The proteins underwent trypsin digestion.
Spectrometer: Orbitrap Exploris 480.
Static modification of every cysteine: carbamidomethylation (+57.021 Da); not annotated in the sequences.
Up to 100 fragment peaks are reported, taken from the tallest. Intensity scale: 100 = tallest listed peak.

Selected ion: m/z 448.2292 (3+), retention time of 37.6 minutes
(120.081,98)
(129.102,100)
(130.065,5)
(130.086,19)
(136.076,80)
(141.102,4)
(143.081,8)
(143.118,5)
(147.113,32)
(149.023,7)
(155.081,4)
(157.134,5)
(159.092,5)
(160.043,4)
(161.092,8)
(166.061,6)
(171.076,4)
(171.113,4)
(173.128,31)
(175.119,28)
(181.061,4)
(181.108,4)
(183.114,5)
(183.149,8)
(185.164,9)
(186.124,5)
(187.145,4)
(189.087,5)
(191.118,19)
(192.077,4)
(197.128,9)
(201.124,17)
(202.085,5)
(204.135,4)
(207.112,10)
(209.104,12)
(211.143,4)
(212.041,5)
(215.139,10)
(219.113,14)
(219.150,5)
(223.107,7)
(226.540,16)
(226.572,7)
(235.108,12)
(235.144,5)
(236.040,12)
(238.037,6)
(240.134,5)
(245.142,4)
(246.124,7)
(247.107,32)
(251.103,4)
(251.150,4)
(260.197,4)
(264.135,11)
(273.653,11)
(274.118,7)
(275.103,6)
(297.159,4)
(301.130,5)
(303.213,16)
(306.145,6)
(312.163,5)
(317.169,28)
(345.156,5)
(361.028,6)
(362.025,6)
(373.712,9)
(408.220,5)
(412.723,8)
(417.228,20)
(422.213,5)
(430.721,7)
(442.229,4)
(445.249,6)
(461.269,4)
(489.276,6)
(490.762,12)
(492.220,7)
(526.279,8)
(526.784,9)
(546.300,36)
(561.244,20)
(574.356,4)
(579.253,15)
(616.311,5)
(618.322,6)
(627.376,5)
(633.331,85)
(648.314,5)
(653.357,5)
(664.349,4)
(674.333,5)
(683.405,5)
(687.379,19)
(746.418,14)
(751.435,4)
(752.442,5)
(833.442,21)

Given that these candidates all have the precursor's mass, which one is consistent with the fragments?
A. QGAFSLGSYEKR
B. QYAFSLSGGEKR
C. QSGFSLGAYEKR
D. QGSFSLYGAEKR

Select B (QYAFSLSGGEKR). Looking at matched b and y ions, we get 2 for A, 14 for B, 2 for C and 2 for D.

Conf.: 99%
Ion assignments: [(175.119, "y1"), (303.213, "y2"), (489.276, "y4"), (245.142, "y4++"), (546.300, "y5"), (273.653, "y5++"), (633.331, "y6"), (317.169, "y6++"), (746.418, "y7"), (373.712, "y7++"), (833.442, "y8"), (417.228, "y8++"), (490.762, "y9++"), (526.279, "y10++"), (616.311, "y6-NH3"), (408.220, "y8-H2O++"), (274.118, "b2-H2O"), (275.103, "b2-NH3"), (345.156, "b3-H2O"), (492.220, "b4-H2O"), (579.253, "b5-H2O"), (264.135, "a2"), (442.229, "precursor-H2O+++"), (173.128, "internal-SL-CO"), (183.114, "internal-SL-H2O"), (191.118, "internal-AF-CO"), (201.124, "internal-SL"), (207.112, "internal-YA-CO"), (219.113, "internal-AF"), (235.108, "internal-YA"), (306.145, "internal-AFS"), (120.081, "imm. F"), (136.076, "imm. Y"), (526.784, "y10++ M+1")]